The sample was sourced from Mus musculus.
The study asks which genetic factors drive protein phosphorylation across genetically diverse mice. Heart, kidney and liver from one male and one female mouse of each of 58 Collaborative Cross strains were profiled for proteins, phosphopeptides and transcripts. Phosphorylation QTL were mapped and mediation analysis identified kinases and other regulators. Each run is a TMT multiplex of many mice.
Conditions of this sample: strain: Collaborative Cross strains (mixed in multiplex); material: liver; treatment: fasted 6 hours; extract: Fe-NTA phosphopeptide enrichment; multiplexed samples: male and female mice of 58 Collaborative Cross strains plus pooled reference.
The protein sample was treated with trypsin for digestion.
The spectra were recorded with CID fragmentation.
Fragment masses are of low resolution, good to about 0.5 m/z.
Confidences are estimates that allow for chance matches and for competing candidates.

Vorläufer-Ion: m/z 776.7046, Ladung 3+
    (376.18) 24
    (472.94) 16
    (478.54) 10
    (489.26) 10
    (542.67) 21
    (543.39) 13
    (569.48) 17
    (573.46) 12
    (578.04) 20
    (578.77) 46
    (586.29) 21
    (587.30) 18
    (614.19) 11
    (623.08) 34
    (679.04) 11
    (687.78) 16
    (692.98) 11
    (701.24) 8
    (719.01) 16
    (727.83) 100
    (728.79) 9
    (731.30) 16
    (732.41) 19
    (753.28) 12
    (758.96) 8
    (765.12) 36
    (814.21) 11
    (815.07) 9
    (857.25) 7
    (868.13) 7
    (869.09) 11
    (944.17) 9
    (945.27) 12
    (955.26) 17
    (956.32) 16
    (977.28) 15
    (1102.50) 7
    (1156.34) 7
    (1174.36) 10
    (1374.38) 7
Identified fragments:
578.77  y8^2
765.12  y13-H3PO4^2
623.08  b10^2
376.18  y1
586.29  y3
542.67  y7^2 or b8-H2O^2
955.26  y6
731.30  b12^2
687.78  b11^2
977.28  b16^2
753.28  y4
692.98  y11^2
814.21  y13^2
489.26  y2
701.24  b4
1102.50  b8
1156.34  b9-NH3
857.25  y6-H3PO4
Candidate: (+229.16)-DEVQNEGTAAESDS(+79.97)PLK(+229.16) (almost certain, 98%)
Mods: a TMT 6/10/11-plex tag on the N-terminus, phosphorylation on S14 and a TMT 6/10/11-plex tag on K17 | Molecular formula: C88[13C]8H157N22[15N]2O40P | Mass error: -0.7 ppm | From protein: Cell cycle and apoptosis regulator protein 2 (Ccar2, Q8VDP4) | Species: Mus musculus | Precursor neutral mass: 2327.092 Da